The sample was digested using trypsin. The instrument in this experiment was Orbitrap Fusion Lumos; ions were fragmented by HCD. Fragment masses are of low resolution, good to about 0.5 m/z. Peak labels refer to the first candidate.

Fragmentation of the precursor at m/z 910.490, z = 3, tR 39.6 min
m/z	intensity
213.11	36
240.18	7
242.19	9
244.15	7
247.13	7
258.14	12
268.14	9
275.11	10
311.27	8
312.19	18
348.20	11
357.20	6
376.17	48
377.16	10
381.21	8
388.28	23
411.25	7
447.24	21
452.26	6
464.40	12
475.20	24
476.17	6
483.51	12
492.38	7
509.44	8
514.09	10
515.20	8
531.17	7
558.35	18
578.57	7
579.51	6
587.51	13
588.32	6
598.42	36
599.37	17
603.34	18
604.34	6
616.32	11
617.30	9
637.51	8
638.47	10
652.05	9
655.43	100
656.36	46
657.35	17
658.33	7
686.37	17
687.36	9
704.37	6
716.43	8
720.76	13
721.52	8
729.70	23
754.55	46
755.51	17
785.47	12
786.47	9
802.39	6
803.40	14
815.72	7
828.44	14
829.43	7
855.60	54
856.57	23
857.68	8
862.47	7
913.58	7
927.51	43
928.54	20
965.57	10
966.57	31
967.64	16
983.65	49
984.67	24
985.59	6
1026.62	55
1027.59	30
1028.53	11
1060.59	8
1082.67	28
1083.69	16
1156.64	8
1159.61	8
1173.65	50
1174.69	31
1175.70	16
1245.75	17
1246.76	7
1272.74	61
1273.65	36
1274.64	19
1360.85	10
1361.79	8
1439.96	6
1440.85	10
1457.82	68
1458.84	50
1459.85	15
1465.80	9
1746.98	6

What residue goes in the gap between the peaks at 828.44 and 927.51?
Delta = 99.07; match: valine (V) (residue mass 99.07).

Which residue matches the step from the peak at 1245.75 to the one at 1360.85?
The residue matching the gap of 115.10 is aspartate (D), residue mass 115.03.

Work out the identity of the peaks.
* 275.11 = y2
* 388.28 = y3
* 598.42 = y5
* 655.43 = y6
* 754.55 = y7
* 855.60 = y8
* 983.65 = y9
* 492.38 = y9++
* 1082.67 = y10
* 1245.75 = y11
* 1360.85 = y12
* 1457.82 = y13
* 729.70 = y13++
* 242.19 = b2
* 616.32 = b5
* 357.20 = b6++
* 828.44 = b7
* 927.51 = b8
* 464.40 = b8++
* 1026.62 = b9
* 514.09 = b9++
* 1173.65 = b10
* 587.51 = b10++
* 1272.74 = b11
* 1746.98 = b15
* 258.14 = y2-NH3
* 638.47 = y6-NH3
* 965.57 = y9-H2O
* 966.57 = y9-NH3
* 1440.85 = y13-NH3
* 1156.64 = b10-NH3
* 656.36 = y6 iso1
* 755.51 = y7 iso1
* 829.43 = b7 iso1
* 856.57 = y8 iso1
* 928.54 = b8 iso1
* 967.64 = y9-NH3 iso1
* 984.67 = y9 iso1
* 1027.59 = b9 iso1
* 1083.69 = y10 iso1
* 1174.69 = b10 iso1
* 1246.76 = y11 iso1
* 1273.65 = b11 iso1
* 1361.79 = y12 iso1
* 1458.84 = y13 iso1

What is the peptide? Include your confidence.
* IKEMNPDVVFVPDYVQTVGPILQK (firm, 99%)

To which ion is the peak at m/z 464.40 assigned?
The annotation at m/z 464.40 is b8++, which stands for the first 8 residues (IKEMNPDV), charge 2+.

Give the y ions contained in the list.
y2, y3, y5, y6, y7, y8, y9, y10, y11, y12 and y13.

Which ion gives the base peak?
m/z 655.43 is y6: the last 6 residues (GPILQK), charge 1+.

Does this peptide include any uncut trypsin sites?
After K2; 1 in total.